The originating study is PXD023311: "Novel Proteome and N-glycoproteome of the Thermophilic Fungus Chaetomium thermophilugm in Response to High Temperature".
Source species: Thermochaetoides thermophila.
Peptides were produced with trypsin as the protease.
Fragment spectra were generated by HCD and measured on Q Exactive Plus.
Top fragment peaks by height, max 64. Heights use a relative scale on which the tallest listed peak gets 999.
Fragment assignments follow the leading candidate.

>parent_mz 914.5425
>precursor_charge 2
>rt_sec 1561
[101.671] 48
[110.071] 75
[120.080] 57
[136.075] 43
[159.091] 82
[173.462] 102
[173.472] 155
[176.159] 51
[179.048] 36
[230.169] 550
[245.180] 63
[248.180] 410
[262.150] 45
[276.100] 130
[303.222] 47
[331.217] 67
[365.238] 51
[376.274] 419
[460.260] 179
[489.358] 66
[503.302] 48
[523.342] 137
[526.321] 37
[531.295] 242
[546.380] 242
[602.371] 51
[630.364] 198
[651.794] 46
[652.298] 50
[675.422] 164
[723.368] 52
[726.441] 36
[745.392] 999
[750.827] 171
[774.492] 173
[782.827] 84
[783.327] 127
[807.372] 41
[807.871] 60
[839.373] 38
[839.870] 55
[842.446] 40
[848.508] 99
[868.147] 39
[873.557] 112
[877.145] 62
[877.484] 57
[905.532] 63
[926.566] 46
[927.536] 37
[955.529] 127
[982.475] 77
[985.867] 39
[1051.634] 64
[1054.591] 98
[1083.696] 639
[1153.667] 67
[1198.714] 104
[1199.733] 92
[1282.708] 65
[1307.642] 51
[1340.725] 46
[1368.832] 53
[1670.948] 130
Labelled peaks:
mz,ion
376.274,y1 +K[+229.1629]
489.358,y2 +I
546.380,y3 +G
675.422,y4 +E
774.492,y5 +V
873.557,y6 +V
1083.696,y8 +PI
1198.714,y9 +D
1368.832,y11 +AV
331.217,b1 +[+229.1629]-T
460.260,b2 +E
531.295,b3 +A
630.364,b4 +V
745.392,b5 +D
842.446,b6 +P
955.529,b7 +I
1054.591,b8 +V
1153.667,b9 +V
1282.708,b10 +E
303.222,a1
503.302,a3
602.371,a4
927.536,a7
905.532,prec-18^2
230.169,intact tag
Peptide call: [+229.1629]-TEAVDPIVVEGIK[+229.1629]
Assignment confidence: 99%
Close rivals: none close
Mods: a TMT 6/10/11-plex tag on the N-terminus and a TMT 6/10/11-plex tag on K13 | Chemical formula: C77[13C]8H144N16[15N]2O25 | Monoisotopic mass: 1827.0759 Da | Error: -3.0 ppm | Explained intensity: 61% | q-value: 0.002 | From protein: Putative cytoplasm protein (CTHT_0039900, G0S8P8) | Position in protein: 113-125 | Neutral mass: 1827.070 Da | Specificity: one end was not made by the enzyme | Order not fixed by the main ion series: none